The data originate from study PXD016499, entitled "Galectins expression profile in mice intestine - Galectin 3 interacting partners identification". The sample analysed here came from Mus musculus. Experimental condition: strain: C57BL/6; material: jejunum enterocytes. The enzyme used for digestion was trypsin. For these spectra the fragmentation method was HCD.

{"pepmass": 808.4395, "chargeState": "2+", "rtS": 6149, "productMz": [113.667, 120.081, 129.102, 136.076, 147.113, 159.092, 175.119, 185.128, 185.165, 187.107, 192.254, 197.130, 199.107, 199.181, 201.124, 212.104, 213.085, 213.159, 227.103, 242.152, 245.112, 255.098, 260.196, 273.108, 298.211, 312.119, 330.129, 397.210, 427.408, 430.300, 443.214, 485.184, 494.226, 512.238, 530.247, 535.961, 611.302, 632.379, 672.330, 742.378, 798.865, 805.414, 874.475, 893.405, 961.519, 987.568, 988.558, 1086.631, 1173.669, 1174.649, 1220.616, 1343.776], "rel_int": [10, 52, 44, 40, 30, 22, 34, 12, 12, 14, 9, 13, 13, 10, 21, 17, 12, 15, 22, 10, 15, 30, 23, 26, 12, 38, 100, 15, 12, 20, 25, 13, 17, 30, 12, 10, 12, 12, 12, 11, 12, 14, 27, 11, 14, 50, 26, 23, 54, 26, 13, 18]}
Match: [Acetyl]-TEGLSVLNQAMAVIK (confidence 0.80) or another sequence or form (confidence 0.20)
Precursor neutral mass: 1614.864 Da
Annotated peaks: 129.102 -> y1-H2O; 147.113 -> y1; 185.165 -> VL-CO internal; 187.107 -> SV internal; 201.124 -> LS internal; 213.159 -> VL internal; 245.112 -> a2; 255.098 -> b2-H2O; 260.196 -> y2; 273.108 -> b2; 312.119 -> b3-H2O; 330.129 -> b3; 430.300 -> y4; 443.214 -> b4; 512.238 -> b5-H2O; 530.247 -> b5; 611.302 -> b6-H2O; 632.379 -> y6; 874.475 -> y8; 987.568 -> y9; 1086.631 -> y10; 1173.669 -> y11; 1343.776 -> y13